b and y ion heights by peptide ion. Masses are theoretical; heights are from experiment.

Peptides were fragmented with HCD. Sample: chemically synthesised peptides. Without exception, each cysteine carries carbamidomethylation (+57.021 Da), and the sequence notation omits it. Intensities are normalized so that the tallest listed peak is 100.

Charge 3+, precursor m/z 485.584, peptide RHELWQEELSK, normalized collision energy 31
[
{147.113, 100} y1
{147.587, 2} b2^2
{212.109, 18} b3^2
{234.145, 27} y2
{268.651, 12} b4^2
{294.167, 41} b2
{361.690, 16} b5^2
{367.190, 12} y6^2
{423.210, 59} b3
{425.720, 28} b6^2
{476.271, 16} y4
{490.241, 14} b7^2
{536.294, 58} b4
{554.762, 7} b8^2
{605.314, 17} y5
{611.304, 4} b9^2
{654.820, 3} b10^2
{722.373, 24} b5
{733.373, 38} y6
{850.432, 2} b6
{919.452, 17} y7
{1032.536, 1} y8
{1108.517, 3} b8
]

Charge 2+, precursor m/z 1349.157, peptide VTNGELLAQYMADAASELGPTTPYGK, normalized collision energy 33
[
{147.113, 4} y1
{201.123, 7} b2
{204.134, 21} y2
{315.166, 4} b3
{367.198, 14} y3
{372.188, 6} b4
{464.250, 100} y4
{501.230, 11} b5
{565.298, 16} y5
{614.314, 9} b6
{666.346, 3} y6
{727.398, 6} b7
{763.398, 43} y7
{798.436, 6} b8
{820.420, 70} y8
{926.494, 3} b9
{933.504, 24} y9
{1062.547, 8} y10
{1089.557, 4} b10
{1149.579, 17} y11
{1220.598, 16} b11
{1220.616, 16} y12
{1291.635, 17} b12
{1291.653, 17} y13
{1406.662, 10} b13
{1406.680, 10} y14
{1477.699, 15} b14
{1477.717, 15} y15
{1608.757, 12} y16
{1771.821, 9} y17
{1899.879, 4} y18
{1970.916, 4} y19
]

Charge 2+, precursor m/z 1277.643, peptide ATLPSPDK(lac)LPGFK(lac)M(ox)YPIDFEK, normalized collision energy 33
[
{147.113, 10} y1
{173.092, 7} b2
{276.155, 8} y2
{286.176, 3} b3
{383.229, 3} b4
{423.224, 21} y3
{538.251, 26} y4
{651.335, 4} y5
{748.388, 100} y6
{780.376, 10} y12^2
{882.457, 8} b8
{911.451, 36} y7
{994.490, 22} y15^2
{1043.016, 3} y16^2
{1058.486, 13} y8
{1135.058, 3} y18^2
{1258.602, 10} y9
{1405.671, 4} y10
{1462.692, 9} y11
{1559.745, 95} y12
{1672.829, 7} y13
]